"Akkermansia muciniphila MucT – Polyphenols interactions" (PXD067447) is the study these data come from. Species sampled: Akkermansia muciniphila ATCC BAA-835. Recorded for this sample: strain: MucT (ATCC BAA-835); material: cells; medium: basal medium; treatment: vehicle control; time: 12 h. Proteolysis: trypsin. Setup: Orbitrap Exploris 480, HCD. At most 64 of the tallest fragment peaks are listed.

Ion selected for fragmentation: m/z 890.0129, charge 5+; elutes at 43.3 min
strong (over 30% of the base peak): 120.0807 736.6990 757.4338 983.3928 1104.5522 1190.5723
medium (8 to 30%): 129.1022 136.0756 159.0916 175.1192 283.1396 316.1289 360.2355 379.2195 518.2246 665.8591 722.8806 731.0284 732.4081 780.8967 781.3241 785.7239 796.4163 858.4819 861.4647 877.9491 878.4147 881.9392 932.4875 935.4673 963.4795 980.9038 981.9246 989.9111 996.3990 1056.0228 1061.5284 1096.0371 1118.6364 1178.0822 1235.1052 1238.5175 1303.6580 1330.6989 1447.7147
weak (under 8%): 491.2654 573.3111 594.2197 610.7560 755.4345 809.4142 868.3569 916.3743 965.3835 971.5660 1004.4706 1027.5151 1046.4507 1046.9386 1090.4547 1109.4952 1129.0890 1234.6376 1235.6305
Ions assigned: y_1 +R = 175.1192, y_3 +GK = 360.2355, y_4+++ +D = 159.0916, y_7 +PGK = 757.4338, y_7++ = 379.2195, y_8 +T = 858.4819, y_9 +I = 971.5660, y_10 +F = 1118.6364, y_12 +PD = 1330.6989, y_12++ = 665.8591, y_13++ +N = 722.8806, y_14++ +F = 796.4163, y_15++ +Y = 877.9491, y_17++ +GN = 963.4795, y_18++ +Q = 1027.5151, y_19++ +G = 1056.0228, y_20++ +P = 1104.5522, y_20+++ = 736.6990, y_21++ +F = 1178.0822, y_21+++ = 785.7239, y_22++ +I = 1234.6376, b_9 = 983.3928, b_12 +PTG = 1238.5175, b_17++ = 989.9111, b_18++ +I = 1046.4507, y_20-NH3++ = 1096.0371, b_9-H2O = 965.3835, b_12-H2O++ = 610.7560, b_16-H2O++ = 916.3743, b_17-H2O++ = 980.9038, internal PGQ = 283.1396, internal WE = 316.1289, internal PTGFD = 518.2246, internal DYWE = 594.2197, F immonium = 120.0807, Y immonium = 136.0756
Best candidate: GDTSKYESDPTGFDYWEIFPGQGNYFNPDFITPGKDGKR (confidence 0.99)
Calculated mass: 4445.0189 Da
Protein: Sulfatase (Amuc_1033, B2UQX4)
Protein positions: 143-181
Precursor neutral mass: 4445.028 Da